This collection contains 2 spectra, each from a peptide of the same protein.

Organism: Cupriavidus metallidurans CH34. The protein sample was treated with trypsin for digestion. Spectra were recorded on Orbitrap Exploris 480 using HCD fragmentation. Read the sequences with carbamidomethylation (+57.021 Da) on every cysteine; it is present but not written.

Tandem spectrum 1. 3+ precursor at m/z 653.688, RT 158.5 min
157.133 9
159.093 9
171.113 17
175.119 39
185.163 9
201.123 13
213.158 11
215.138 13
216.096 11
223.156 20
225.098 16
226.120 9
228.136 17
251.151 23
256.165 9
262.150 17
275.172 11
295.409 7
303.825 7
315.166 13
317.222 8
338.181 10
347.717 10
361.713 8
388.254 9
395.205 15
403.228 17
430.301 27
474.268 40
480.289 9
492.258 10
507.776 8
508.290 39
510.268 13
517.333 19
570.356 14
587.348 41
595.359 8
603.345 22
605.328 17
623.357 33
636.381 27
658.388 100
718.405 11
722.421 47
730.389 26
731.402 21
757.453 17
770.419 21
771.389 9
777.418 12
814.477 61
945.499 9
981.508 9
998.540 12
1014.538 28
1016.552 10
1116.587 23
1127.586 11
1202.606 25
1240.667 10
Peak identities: y1 = 175.119, y3 = 403.228, y4 = 474.268, y5 = 587.348, y6 = 658.388, y7 = 757.453, y8 = 814.477, y12 = 1116.587, b6 = 570.356, b7 = 730.389, b11 = 1014.538, b11(2+) = 507.776, b13 = 1202.606, b12-H2O = 1127.586, int GL = 171.113, int SL = 201.123, int IGG = 228.136, int ALA = 256.165
Match: KGLASLCIGGGMGVALAVER
Probability correct: 99%

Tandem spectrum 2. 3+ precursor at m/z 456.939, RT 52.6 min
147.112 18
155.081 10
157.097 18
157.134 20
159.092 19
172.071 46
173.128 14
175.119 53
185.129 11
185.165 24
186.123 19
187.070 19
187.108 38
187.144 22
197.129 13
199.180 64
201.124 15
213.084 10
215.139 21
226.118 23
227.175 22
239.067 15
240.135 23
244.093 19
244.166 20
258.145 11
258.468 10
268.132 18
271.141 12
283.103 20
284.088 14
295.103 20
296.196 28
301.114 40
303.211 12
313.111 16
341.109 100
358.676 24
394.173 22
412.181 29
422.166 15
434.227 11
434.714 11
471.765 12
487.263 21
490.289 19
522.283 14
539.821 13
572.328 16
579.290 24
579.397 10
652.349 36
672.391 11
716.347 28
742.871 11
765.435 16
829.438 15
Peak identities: y1 = 175.119, y2 = 303.211, y4 = 579.290, y5 = 716.347, y5(2+) = 358.676, y6 = 829.438, y7(2+) = 471.765, y8(2+) = 522.283, b2 = 227.175, y5-CH4SO = 652.349, y6-CH4SO = 765.435, y8-CH4SO(2+) = 490.289, a2 = 199.180
Match: ILVTLLHEM(ox)KR
Probability correct: 99%

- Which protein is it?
  Acetyl-CoA acetyltransferase (Acetoacetyl-CoA thiolase) (phaA, Q1LNN6).

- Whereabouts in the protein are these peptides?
  ILVTLLHEMKR (358-368), KGLASLCIGGGMGVALAVER (373-392).

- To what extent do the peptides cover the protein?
  They account for 31 of the protein's 393 residues (8%).